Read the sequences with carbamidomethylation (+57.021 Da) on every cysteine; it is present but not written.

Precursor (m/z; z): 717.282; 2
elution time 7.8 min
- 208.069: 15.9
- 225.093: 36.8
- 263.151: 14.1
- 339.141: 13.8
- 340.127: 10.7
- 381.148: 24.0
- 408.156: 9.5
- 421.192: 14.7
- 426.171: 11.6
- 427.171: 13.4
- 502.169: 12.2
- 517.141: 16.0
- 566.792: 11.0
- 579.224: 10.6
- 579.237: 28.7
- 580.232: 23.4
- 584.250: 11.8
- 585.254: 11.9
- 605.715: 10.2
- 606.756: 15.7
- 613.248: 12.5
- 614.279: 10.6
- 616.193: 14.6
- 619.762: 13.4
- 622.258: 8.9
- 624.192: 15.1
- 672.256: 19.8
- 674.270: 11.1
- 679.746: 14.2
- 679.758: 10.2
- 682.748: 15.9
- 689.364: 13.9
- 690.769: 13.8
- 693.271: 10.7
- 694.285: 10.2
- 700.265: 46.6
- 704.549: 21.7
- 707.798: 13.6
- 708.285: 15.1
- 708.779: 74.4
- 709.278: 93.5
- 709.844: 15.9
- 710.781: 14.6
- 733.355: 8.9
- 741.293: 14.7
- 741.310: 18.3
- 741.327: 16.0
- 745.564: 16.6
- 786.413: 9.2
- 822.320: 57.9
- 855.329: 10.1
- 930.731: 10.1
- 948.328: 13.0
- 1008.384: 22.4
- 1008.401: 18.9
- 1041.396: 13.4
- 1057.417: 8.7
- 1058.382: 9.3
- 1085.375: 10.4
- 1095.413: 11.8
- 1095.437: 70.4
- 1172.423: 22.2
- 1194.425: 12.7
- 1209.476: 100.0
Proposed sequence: SHNSWENSDDSR
Probability correct: 0.99
Calculated monoisotopic mass: 1432.5603 Da; Intensity explained: 42%; Backbone bonds with an ion: 7 of 11; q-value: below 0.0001; Source protein: Echinoderm microtubule-associated protein-like 4 (EML4, Q9HC35); Residues: 181-192; Neutral mass: 1432.549 Da; Residues whose order the peaks leave open: S1-H2, S8-D10, S11-R12
Explained peaks:
1209.476,y10
709.278,parent-NH3++ isotope
708.779,parent-NH3++
1095.437,y9
822.320,y7
579.237,y5
1172.423,b10
1008.401,y8
708.285,parent-H2O++
741.293,b6
339.141,b3
426.171,b4
693.271,y6
855.329,b7

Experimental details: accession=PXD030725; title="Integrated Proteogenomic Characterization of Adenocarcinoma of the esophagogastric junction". The origin of the sample is Homo sapiens. Sample conditions: material: esophagogastric junction tissue. Digestion protease: trypsin. MS/MS acquired on autoflex.